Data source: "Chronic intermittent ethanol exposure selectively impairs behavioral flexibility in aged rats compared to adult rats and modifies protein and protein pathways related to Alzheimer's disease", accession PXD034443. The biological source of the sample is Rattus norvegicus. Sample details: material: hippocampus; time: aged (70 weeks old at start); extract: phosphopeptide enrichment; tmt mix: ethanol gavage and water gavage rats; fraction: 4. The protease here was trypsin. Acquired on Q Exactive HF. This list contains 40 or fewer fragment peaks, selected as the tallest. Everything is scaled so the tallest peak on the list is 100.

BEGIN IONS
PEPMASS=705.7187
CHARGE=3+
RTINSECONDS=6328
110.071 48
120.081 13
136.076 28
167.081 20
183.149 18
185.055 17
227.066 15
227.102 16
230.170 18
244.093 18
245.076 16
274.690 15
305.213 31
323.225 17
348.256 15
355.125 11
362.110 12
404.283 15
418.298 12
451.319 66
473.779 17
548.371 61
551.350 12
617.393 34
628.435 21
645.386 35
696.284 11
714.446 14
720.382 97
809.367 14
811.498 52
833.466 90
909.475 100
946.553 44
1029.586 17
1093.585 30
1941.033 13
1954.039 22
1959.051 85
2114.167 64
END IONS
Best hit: [TMTpro]-VGSGDILM[Oxidation]LPPS[Phospho]PK[TMTpro]
Confidence: high, 99%
Modified residues: a TMTpro tag on the N-terminus, oxidation on M8, phosphorylation on S12 and a TMTpro tag on K14 | Mass error: -0.0 ppm | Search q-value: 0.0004 | Measured neutral mass: 2114.134 Da
Ions assigned:
y(5): 909.475
b(5): 720.382
b(6): 833.466
y(1): 451.319
y(2): 548.371
y(5)-H3PO4: 811.498
b(7): 946.553
y(3)-H3PO4: 617.393
tag ion: 305.213
b(8): 1093.585
b(8)-CH4SO: 1029.586
b(1): 404.283
y(2)^2: 274.690
y(4)-H3PO4: 714.446
internal-PPS[Phospho]: 362.110